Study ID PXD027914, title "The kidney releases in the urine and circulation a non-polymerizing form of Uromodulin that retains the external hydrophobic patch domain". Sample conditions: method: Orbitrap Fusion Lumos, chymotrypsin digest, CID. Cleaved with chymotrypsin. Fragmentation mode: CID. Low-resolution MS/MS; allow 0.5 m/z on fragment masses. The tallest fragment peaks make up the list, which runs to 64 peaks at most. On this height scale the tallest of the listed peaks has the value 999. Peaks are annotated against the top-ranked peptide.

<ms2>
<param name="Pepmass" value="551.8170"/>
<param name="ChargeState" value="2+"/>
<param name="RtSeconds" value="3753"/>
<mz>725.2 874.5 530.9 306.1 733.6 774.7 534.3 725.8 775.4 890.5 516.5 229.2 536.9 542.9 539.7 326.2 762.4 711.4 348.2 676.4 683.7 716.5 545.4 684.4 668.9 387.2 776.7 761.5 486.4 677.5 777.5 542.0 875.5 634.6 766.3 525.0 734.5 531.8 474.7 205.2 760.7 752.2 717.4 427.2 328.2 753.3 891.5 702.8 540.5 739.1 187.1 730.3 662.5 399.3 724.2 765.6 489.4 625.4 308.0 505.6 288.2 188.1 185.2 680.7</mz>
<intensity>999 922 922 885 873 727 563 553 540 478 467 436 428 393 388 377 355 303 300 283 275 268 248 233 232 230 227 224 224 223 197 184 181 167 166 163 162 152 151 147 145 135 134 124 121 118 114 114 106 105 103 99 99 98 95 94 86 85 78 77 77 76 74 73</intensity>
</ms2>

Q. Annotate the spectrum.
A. 229.2: y(2), 676.4: y(5), 775.4: y(6), 890.5: y(7), 328.2: b(3), 427.2: b(4), 711.4: b(6), 874.5: b(7), 185.2: a(2), 399.3: a(4), 542.9: precursor-H2O++, 875.5: b(7) 13C, 891.5: y(7) 13C

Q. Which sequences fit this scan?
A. VLDVQRYPL, probability 99%

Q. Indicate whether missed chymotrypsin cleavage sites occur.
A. Yes; the enzyme missed 1, after L2.